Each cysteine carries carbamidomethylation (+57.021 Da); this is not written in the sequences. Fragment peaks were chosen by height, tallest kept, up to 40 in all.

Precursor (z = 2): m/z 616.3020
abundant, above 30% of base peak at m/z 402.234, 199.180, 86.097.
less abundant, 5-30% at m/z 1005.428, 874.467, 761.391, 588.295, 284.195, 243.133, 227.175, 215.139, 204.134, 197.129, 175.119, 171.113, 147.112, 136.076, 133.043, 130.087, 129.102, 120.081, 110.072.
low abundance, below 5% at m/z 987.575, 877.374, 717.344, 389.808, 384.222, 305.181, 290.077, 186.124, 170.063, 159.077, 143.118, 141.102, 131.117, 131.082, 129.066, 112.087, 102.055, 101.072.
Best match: LLGACEGEPTGK
Confidence in the match: confident
Elemental formula: C51H86N14O19S
Monoisotopic mass: 1230.5914 Da
Intensity explained: 71%
Precursor neutral mass: 1230.589 Da
Residues the ladder does not order: G7-E8
Assignments: 147.112: y1 | 204.134: y2 | 305.181: y3 | 402.234: y4 | 588.295: y6 | 717.344: y7 | 877.374: y8 | 1005.428: y10 | 227.175: b2 | 284.195: b3 | 129.102: y1-18 | 130.087: y1-17 | 186.124: y2-18 | 384.222: y4-18 | 199.180: a2 | 101.072: int(GA-28) | 129.066: int(GA) | 131.082: int(TG-28) | 143.118: int(LG-28) | 159.077: int(TG) | 171.113: int(LG) | 290.077: int(CE) | 86.097: immonium L/I | 102.055: immonium E | 133.043: immonium C(cam)

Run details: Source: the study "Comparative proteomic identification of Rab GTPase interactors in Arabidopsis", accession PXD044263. Sample from Arabidopsis thaliana. Experimental condition: strain: Col-0; material: roots; treatment: naphthyl acetic acid; dose: 5 µM; time: 3 days after treatment (17 days growth); medium: 0.3x Murashige and Skoog, 1% sucrose, liquid; extract: anti-GFP co-immunoprecipitation of crosslinked microsomes. Peptides were produced with trypsin as the protease. Analysis was carried out on Q Exactive.